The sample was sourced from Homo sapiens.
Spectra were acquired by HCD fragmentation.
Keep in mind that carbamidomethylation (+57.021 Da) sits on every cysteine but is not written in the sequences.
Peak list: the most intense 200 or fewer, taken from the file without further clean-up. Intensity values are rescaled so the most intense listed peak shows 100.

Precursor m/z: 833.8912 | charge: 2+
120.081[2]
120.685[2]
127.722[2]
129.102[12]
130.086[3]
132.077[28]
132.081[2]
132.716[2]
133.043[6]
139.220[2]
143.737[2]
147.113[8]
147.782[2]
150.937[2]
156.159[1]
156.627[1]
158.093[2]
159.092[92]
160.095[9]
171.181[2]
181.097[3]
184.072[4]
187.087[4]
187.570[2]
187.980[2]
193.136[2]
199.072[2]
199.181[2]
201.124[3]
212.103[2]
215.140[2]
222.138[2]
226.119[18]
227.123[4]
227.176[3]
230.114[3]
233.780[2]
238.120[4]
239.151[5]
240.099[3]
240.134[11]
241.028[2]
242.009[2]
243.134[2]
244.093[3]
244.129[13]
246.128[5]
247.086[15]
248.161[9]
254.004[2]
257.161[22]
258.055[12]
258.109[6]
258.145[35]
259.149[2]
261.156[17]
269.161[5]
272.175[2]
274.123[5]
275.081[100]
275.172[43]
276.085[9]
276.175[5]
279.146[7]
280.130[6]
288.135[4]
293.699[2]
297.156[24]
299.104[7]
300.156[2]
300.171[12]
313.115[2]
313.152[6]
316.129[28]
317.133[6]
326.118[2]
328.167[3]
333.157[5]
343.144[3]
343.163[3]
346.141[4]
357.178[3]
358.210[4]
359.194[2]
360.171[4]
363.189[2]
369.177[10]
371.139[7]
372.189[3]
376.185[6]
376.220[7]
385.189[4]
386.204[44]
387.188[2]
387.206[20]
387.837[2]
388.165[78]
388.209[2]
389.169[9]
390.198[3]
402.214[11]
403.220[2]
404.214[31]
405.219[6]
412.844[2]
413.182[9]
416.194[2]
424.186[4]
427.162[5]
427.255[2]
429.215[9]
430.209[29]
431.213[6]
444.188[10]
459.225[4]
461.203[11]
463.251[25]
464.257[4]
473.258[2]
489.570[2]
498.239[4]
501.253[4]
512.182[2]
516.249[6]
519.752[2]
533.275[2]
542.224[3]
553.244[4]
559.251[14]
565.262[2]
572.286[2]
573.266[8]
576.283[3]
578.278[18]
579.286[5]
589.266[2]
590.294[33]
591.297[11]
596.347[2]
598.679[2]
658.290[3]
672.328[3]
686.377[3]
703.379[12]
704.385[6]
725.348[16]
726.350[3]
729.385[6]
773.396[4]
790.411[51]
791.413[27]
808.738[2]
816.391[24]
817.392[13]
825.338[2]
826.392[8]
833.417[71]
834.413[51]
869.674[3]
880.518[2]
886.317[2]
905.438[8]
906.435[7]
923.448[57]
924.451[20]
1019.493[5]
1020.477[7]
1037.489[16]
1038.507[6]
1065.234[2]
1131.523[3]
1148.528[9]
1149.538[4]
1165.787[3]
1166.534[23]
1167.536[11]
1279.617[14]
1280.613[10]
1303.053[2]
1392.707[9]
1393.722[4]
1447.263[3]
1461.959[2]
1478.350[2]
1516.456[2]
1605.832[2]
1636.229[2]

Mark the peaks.
Imm-F at 120.081, y1-H2O at 129.102, y1-NH3 at 130.086, Imm-C(cam) at 133.043, y1 at 147.113, a2 at 247.086, y2 at 248.161, b2-NH3 at 258.055, b2 at 275.081, b2 iso1 at 276.085, int. NPT at 313.152, int. IEN at 357.178, y3-H2O at 358.210, y3-NH3 at 359.194, a3 at 360.171, b3-NH3 at 371.139, y3 at 376.220, int. CLI at 387.206, b3 at 388.165, int. CLI iso1 at 388.209, b3 iso1 at 389.169, int. PTFD at 461.203, y4 at 463.251, y4 iso1 at 464.257, a4 at 473.258, b4 at 501.253, int. CLIE at 516.249, y5 at 578.278, y5 iso1 at 579.286, y6 at 725.348, y6 iso1 at 726.350, y7 at 826.392, y8-H2O at 905.438, y8-H2O iso1 at 906.435, y8 at 923.448, y8 iso1 at 924.451, y9 at 1037.489, y10-H2O at 1148.528, y10-H2O iso1 at 1149.538, y10 at 1166.534, y10 iso1 at 1167.536, y11 at 1279.617, y11 iso1 at 1280.613, y12 at 1392.707, y12 iso1 at 1393.722

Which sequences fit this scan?
NCLIENPTFDSQTK, probability 99%

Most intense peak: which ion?
The peak at m/z 275.081 comes from b2, that is, the first 2 residues (NC), charge 1+.

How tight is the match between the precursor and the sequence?
Compared with the calculated m/z (833.8907), the error amounts to +0.6 ppm.